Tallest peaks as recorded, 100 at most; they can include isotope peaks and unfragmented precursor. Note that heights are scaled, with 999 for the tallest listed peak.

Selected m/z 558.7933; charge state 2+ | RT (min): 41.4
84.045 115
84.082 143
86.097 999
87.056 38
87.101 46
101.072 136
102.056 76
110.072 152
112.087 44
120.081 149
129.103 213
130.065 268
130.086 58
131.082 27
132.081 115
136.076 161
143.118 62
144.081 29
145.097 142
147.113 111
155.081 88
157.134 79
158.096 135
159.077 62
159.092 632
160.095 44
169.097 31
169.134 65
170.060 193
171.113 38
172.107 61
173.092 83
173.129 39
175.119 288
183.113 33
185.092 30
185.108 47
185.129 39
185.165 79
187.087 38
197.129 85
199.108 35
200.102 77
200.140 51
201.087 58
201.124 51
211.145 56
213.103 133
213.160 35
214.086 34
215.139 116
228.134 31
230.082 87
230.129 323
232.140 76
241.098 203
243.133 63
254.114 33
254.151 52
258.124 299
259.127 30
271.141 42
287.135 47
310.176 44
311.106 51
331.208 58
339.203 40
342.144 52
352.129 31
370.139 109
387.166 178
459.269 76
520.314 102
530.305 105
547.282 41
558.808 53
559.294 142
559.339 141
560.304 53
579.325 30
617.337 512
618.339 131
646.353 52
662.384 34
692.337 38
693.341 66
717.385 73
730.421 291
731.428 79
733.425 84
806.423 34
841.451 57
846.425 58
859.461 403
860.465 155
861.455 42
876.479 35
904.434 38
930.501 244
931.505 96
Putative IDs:
#1 WAEISAQVGR (99%)
Modified residues: none | Chemical formula: C49H77N15O15 | Calculated mass: 1115.5724 Da | Error: -0.3 ppm | Explained intensity: 57% | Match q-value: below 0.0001 | Protein match: DAGKc domain-containing protein (MXAN_4683, Q1D3C4) | Organism: Myxococcus xanthus | Residues the ladder does not order: none
Labelled peaks:
imm E-18 84.045
imm L/I 86.097
imm L/I 13C 87.101
imm Q 101.072
imm E 102.056
imm R-17 112.087
internal SA-28 131.082
internal SA 159.077
imm W 159.092
imm W 13C 160.095
internal AQ-28 172.107
internal AE-28 173.092
internal IS-28 173.129
y1 175.119
internal IS-18 183.113
internal AQ 200.102
internal QV-28 200.140
internal AE 201.087
internal IS 201.124
internal EI-28 215.139
internal QV 228.134
a2 230.129
y2 232.140
internal EI 243.133
b2 258.124
b2 13C 259.127
internal SAQ 287.135
y3 331.208
b3 387.166
y4 459.269
y5 530.305
y6 617.337
y6 13C 618.339
y7 730.421
y7 13C 731.428
y8-18 841.451
y8 859.461
y8 13C 860.465
y9 930.501
y9 13C 931.505

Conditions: Origin (species): Myxococcus xanthus DK 1622. The sample: strain: DK1622 derivative. Protease: trypsin. Instrument of acquisition: Q Exactive.